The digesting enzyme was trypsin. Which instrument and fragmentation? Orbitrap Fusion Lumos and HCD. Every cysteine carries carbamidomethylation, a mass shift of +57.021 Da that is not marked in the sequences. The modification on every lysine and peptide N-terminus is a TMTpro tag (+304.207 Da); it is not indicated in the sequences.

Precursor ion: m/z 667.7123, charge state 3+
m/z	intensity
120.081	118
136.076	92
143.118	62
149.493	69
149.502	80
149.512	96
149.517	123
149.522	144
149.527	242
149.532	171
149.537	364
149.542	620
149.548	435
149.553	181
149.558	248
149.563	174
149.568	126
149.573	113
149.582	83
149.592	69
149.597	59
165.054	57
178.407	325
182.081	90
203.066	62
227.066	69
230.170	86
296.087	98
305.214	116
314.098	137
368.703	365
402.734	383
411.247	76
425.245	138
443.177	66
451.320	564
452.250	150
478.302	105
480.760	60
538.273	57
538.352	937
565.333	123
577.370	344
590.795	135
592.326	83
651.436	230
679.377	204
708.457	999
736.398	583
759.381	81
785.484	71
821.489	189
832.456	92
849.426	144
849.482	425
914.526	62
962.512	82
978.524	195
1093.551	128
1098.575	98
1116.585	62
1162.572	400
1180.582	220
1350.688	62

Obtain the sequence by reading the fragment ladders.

Neutral mass 2000.115 Da (precursor m/z 667.7123, 3+).

For the y series, read from the C-terminus and start from water plus a proton (19.018):
y1 451.320: +432.302 = K(+304.21)
y2 538.352: +87.032 = S
y3 651.436: +113.084 = L/I
y4 708.457: +57.021 = G
Subtracting the last y ion from MH+: 1292.67 = an unresolved gap

The b series is read from the N-terminus and starts from a proton (1.007):
b1 452.250: +451.243 = M(+15.99) with the terminal +304.21
b2 565.333: +113.083 = L/I
b3 679.377: +114.044 = N
b4 736.398: +57.021 = G
b5 849.482: +113.084 = L/I
b6 978.524: +129.042 = E
b7 1093.551: +115.027 = D
b8 1180.582: +87.031 = S
b10 1350.688: +170.106 = possibly A + V, or G + L/I
Remaining mass between the last b ion and MH+ - H2O: 632.42 = an unresolved gap

Between the cleavages of b 1180.582 and y 708.457, by the precursor mass: 113.09 = L/I

Peptide: M[Oxidation]LNGLEDSIGLSK | calculated mass: 2000.111 Da. The mass differences alone cannot distinguish L from I.

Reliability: 0.99
Fragment assignments:
708.46 y4
538.35 y2
736.40 b4
451.32 y1
849.48 b5
1162.57 b8-H2O
651.44 y3
1180.58 b8
679.38 b3
978.52 b6
821.49 a5
452.25 b1
1093.55 b7
565.33 b2
305.21 cleaved tag
832.46 b5-NH3
785.48 b5-CH4SO
203.07 DS internal
1350.69 b10
1116.59 b8-CH4SO
914.53 b6-CH4SO